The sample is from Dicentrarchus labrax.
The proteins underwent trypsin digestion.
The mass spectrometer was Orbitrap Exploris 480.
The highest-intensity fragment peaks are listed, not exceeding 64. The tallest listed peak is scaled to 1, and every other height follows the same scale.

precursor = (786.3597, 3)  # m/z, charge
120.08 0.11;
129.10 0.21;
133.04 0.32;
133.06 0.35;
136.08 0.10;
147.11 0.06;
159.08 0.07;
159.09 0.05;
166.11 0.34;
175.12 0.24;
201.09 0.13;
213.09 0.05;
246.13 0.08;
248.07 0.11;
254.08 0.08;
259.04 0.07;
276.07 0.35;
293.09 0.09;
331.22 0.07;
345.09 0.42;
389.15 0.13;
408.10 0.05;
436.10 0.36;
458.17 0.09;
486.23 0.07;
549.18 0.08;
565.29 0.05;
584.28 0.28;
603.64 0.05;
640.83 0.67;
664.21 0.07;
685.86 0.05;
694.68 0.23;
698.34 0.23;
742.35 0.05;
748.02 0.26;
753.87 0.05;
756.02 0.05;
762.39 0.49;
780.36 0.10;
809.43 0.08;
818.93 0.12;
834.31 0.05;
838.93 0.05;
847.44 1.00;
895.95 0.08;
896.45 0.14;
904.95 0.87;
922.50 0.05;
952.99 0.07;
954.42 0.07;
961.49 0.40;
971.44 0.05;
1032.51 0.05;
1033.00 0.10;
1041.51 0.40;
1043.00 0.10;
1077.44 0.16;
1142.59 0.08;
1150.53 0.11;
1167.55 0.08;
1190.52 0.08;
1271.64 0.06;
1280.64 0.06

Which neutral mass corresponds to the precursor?
From (m/z − 1.00728) × 3 we get 2356.057 Da.

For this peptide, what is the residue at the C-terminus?
R, arginine.

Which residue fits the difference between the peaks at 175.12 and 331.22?
A gap of 156.10 fits arginine (R), residue mass 156.10.

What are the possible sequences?
DC[+57.0215]C[+57.0215]LDGIKDIPVSYTC[+57.0215]ERR [almost certain]

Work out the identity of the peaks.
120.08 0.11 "?";
129.10 0.21 "?";
133.04 0.32 "C(cam) immonium";
133.06 0.35 "?";
136.08 0.10 "Y immonium";
147.11 0.06 "?";
159.08 0.07 "?";
159.09 0.05 "?";
166.11 0.34 "y2++";
175.12 0.24 "y1";
201.09 0.13 "?";
213.09 0.05 "?";
246.13 0.08 "?";
248.07 0.11 "a2";
254.08 0.08 "?";
259.04 0.07 "?";
276.07 0.35 "b2";
293.09 0.09 "?";
331.22 0.07 "y2";
345.09 0.42 "?";
389.15 0.13 "int C[+57.0215]LD";
408.10 0.05 "a3";
436.10 0.36 "b3";
458.17 0.09 "?";
486.23 0.07 "y7++";
549.18 0.08 "b4";
565.29 0.05 "?";
584.28 0.28 "y9++";
603.64 0.05 "?";
640.83 0.67 "y10++";
664.21 0.07 "b5";
685.86 0.05 "?";
694.68 0.23 "y17+++";
698.34 0.23 "y11++";
742.35 0.05 "?";
748.02 0.26 "y18+++";
753.87 0.05 "y12-NH3++";
756.02 0.05 "?";
762.39 0.49 "y12++";
780.36 0.10 "parent-H2O+++";
809.43 0.08 "?";
818.93 0.12 "y13++";
834.31 0.05 "b7";
838.93 0.05 "y14-NH3++";
847.44 1.00 "y14++";
895.95 0.08 "y15-H2O++";
896.45 0.14 "y15-NH3++";
904.95 0.87 "y15++";
922.50 0.05 "?";
952.99 0.07 "y16-NH3++";
954.42 0.07 "y7-NH3";
961.49 0.40 "y16++";
971.44 0.05 "y7";
1032.51 0.05 "y17-H2O++";
1033.00 0.10 "y17-NH3++";
1041.51 0.40 "y17++";
1043.00 0.10 "?";
1077.44 0.16 "b9";
1142.59 0.08 "?";
1150.53 0.11 "y9-NH3";
1167.55 0.08 "y9";
1190.52 0.08 "b10";
1271.64 0.06 "?";
1280.64 0.06 "y10"